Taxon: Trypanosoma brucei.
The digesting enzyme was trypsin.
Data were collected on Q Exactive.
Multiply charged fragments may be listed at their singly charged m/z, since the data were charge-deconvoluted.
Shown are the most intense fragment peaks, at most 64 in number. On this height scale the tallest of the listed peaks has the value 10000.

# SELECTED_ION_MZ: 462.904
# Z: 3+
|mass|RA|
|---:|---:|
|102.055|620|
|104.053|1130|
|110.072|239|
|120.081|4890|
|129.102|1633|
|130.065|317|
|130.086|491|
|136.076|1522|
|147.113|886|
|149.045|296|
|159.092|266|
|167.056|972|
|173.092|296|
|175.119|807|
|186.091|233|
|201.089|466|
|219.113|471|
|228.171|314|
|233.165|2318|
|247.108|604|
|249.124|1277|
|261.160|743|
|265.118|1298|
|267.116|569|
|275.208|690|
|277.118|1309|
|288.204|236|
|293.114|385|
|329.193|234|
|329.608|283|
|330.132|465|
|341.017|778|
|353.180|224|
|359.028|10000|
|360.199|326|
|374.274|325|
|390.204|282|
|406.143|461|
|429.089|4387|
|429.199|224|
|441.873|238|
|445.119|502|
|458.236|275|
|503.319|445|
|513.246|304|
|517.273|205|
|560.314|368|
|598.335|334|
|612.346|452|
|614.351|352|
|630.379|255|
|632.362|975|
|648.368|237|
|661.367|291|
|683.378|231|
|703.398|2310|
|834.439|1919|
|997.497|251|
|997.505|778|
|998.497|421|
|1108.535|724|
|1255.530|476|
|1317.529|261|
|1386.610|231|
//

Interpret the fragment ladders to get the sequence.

The precursor's neutral mass is 1385.690 Da, given m/z 462.904 and charge 3+.

y series, reading in from the C-terminus, initial value water plus a proton (19.018):
y1 147.113: +128.095 = K
y2 275.208: +128.095 = K
y3 374.274: +99.066 = V
y4 503.319: +129.045 = E
y5 632.362: +129.043 = E
y6 703.398: +71.036 = A
y7 834.439: +131.041 = M
y8 997.505: +163.066 = Y
Mass difference, last y ion to MH+: 389.19 = an unassigned stretch

Stepping through the b ions from the N-terminus, beginning from a proton (1.007):
b2 261.160: +260.153 = possibly F + L/I (order not shown)
b3 390.204: +129.044 = E

The steps fix [gap 260.153]EYMAEEVKK, where a mass stands for residues that they leave open.

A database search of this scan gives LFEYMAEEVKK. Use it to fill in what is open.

Gap 260.153 -> LF (260.152)
Total: 1385.690 Da calculated, 1385.690 Da from the precursor.

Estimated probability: 99%
Identified fragments: 120.08 [immonium F] | 233.17 [a2] | 703.40 [y6] | 834.44 [y7] | 129.10 [y1-18] | 136.08 [immonium Y] | 104.05 [immonium M] | 632.36 [y5] | 147.11 [y1] | 997.51 [y8] | 261.16 [b2] | 1108.54 [y9-18] | 275.21 [y2] | 102.06 [immonium E] | 130.09 [y1-17] | 330.13 [internal AEE] | 503.32 [y4] | 614.35 [y5-18] | 374.27 [y3] | 390.20 [b3] | 429.20 [internal AEEV]